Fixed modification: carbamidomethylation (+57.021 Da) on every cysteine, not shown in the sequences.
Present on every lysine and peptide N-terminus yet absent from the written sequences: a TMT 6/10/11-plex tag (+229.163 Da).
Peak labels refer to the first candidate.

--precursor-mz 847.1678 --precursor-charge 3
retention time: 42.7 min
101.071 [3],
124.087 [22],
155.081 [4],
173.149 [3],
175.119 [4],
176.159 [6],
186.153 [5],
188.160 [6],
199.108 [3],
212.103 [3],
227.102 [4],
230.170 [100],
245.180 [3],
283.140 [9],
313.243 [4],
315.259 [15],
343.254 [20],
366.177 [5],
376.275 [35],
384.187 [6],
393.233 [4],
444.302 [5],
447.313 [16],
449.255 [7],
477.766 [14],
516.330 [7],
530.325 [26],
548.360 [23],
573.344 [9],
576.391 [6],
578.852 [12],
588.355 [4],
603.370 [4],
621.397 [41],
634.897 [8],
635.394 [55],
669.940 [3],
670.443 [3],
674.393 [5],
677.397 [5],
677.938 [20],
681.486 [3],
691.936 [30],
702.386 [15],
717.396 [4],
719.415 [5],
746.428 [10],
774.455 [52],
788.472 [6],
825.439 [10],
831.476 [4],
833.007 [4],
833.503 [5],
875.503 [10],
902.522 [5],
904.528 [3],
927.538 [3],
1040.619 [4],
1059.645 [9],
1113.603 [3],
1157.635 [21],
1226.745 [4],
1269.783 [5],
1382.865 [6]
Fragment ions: 376.275 is y1 +K, 447.313 is y2 +A, 548.360 is y3 +T, 677.397 is y4 +E, 774.455 is y5 +P, 875.503 is y6 +T, 1157.635 is y9 +PGQ, 343.254 is b1 +I, 444.302 is b2 +T, 573.344 is b3 +E, 702.386 is b4 +E, 1059.645 is b5 +K, 530.325 is b5^2, 578.852 is b6^2 +P, 1269.783 is b7 +L, 635.394 is b7^2, 1382.865 is b8 +L, 691.936 is b8^2, 833.007 is b11^2 +PGQ, 315.259 is a1, 674.393 is a4, 155.081 is int PG, 199.108 is int TP, 227.102 is int PE, 283.140 is int PGQ, 384.187 is int PGQT, 681.486 is int KPLL, 717.396 is int TEEK, 101.071 is imm. Q, 230.170 is whole tag, 833.503 is b11^2 isotope
Likeliest peptide: ITEEKPLLPGQTPETAK
Match probability: 0.99
Theoretical neutral mass: 2538.4877 Da; Mass error: -2.4 ppm; Measured neutral mass: 2538.482 Da; Stretches of unproven order: P9-Q11

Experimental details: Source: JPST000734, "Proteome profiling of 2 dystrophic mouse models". The specimen is from Mus musculus. The sample: strain: C57BL/6 background; material: tibialis anterior muscle; health: mixed: healthy and Duchenne muscular dystrophy models; multiplexed genotypes: wild type, mdx, mdx52 (3 mice each); fraction: IEF fraction 67. Enzymatic digestion was performed using trypsin. Spectra were acquired by HCD fragmentation; the instrument was Q Exactive.